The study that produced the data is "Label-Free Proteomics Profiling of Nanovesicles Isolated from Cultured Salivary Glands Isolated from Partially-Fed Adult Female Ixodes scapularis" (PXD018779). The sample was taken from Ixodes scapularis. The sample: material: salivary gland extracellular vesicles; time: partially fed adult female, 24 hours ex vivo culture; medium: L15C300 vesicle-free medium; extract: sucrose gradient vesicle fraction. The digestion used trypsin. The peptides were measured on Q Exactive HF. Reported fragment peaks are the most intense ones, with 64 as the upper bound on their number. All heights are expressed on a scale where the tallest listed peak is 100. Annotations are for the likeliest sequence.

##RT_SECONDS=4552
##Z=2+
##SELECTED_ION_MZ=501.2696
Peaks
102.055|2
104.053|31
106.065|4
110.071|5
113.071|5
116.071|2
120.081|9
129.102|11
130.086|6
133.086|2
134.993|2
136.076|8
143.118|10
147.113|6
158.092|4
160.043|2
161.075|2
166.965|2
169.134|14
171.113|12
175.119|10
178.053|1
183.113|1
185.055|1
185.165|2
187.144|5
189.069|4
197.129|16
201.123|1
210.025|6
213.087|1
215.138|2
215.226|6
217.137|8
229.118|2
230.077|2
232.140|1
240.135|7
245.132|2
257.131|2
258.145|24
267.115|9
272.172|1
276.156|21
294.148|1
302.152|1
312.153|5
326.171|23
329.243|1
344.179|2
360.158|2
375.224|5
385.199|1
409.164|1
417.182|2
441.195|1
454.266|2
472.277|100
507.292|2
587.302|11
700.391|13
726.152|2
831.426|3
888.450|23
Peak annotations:
102.06 immonium E
104.05 immonium M
129.10 y1-H2O
130.09 y1-NH3
143.12 a2
147.11 y1
161.08 internal GM-CO
169.13 internal PV-CO
171.11 b2
189.07 internal GM
197.13 internal PV
201.12 internal LD-CO
213.09 internal DP
217.14 internal ML-CO
229.12 internal LD
245.13 internal ML
258.15 y2-H2O
276.16 y2
302.15 b3
312.15 internal DPV
326.17 internal LDP
360.16 internal MLD
375.22 y3
417.18 internal GMLD
441.20 internal DPVE
454.27 y4-H2O
472.28 y4
587.30 y5
700.39 y6
831.43 y7
888.45 y8
Plausible peptides:
#1 LGMLDPVEK: 0.99
Mods: none | Formula: C44H76N10O14S | Precursor mass error: -1.7 ppm | Matched intensity: 77% | Backbone bonds with an ion: 8 of 8 | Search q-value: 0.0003